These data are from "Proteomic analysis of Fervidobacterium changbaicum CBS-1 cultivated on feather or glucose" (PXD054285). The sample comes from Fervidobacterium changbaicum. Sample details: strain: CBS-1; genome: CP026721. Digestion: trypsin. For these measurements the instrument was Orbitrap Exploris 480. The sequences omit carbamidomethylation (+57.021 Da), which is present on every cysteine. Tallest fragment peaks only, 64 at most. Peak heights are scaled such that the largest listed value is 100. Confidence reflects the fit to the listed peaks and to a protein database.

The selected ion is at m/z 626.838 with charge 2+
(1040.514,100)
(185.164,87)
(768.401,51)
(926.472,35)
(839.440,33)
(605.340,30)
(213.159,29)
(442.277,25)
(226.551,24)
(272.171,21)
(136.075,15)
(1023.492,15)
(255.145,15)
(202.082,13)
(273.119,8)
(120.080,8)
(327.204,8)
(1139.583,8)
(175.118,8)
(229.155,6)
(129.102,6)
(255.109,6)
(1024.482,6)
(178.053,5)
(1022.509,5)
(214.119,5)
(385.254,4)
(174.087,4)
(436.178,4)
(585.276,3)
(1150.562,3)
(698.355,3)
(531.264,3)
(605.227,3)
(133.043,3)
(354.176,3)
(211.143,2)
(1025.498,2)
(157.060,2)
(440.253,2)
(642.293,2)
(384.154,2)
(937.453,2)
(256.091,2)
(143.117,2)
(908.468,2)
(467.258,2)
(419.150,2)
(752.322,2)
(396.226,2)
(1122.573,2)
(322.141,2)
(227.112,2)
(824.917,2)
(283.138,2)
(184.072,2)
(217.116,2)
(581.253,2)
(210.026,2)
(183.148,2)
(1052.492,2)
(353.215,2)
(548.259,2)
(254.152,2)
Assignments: y1 (175.12), y2 (272.17), y3 (385.25), y4 (442.28), y5 (605.34), y6 (768.40), y7 (839.44), y8 (926.47), y9 (1040.51), y10 (1139.58), b2 (213.16), b3 (327.20), y2-NH3 (255.15), y8-H2O (908.47), y9-H2O (1022.51), y9-NH3 (1023.49), b4-H2O (396.23), b5-H2O (467.26), a2 (185.16), int NS-CO (174.09), int LP-CO (183.15), int NS-H2O (184.07), int NS (202.08), int LP (211.14), int VN (214.12), int NSA-H2O (255.11), int NSA (273.12), int SAY (322.14), int YYG (384.15), Imm-Y (136.08)
Shortlist:
1. LVNSAYYGLPR (prob. 99%)
Mods: none | Theoretical neutral mass: 1251.6612 Da | Share of listed intensity explained: 82% | Bonds covered: 10 of 10 | Taxon: Fervidobacterium changbaicum | Observed mass: 1251.661 Da